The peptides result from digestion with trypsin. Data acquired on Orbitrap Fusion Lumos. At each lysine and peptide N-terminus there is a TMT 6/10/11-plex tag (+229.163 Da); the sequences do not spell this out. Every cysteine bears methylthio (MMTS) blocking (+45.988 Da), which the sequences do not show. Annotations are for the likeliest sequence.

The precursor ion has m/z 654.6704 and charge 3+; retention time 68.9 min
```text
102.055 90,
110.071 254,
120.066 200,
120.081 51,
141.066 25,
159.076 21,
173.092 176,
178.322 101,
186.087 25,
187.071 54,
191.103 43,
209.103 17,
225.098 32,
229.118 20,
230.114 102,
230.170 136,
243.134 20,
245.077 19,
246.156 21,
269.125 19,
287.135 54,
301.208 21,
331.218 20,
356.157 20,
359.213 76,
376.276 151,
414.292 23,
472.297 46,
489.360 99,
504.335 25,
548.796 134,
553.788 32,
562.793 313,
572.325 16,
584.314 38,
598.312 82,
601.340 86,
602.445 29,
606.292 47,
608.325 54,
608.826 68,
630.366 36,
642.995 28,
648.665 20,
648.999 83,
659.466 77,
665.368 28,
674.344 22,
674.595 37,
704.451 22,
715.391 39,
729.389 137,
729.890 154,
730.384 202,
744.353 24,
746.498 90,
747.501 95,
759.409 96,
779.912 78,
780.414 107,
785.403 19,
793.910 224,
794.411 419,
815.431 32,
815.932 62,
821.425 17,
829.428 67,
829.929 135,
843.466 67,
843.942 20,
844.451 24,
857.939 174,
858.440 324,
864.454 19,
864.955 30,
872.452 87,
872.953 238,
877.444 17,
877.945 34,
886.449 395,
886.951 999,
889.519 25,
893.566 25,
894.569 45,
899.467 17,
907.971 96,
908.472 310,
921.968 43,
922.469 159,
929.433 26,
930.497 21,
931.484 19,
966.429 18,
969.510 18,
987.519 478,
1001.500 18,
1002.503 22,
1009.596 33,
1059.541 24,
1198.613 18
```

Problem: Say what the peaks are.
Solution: 120.066 y1, 191.103 y2, 359.213 b1, 472.297 b2, 601.340 b3, 730.384 b4, 843.466 b5, 930.497 b6, 1059.541 b7, 608.325 b8++, 729.389 b10++, 793.910 b11++, 829.428 b12++, 857.939 b13++, 886.449 b14++, 921.968 b15++, 102.055 y1-H2O, 173.092 y2-H2O, 230.114 y3-H2O, 287.135 y4-H2O, 1198.613 b8-NH3, 785.403 b11-NH3++, 877.444 b14-H2O++, 331.218 a1, 648.665 prec-H2O+++, 186.087 internal-AGG, 230.170 intact tag, 608.826 b8++ M+1, 729.890 b10++ M+1, 794.411 b11++ M+1, 858.440 b13++ M+1, 877.945 b14-H2O++ M+1

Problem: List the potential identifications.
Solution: ELEEISERLEEAGGAT
Confidence in the match: 0.99

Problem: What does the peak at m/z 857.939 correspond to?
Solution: m/z 857.939 is identified as b13++, representing the first 13 residues (ELEEISERLEEAG), charge 2+.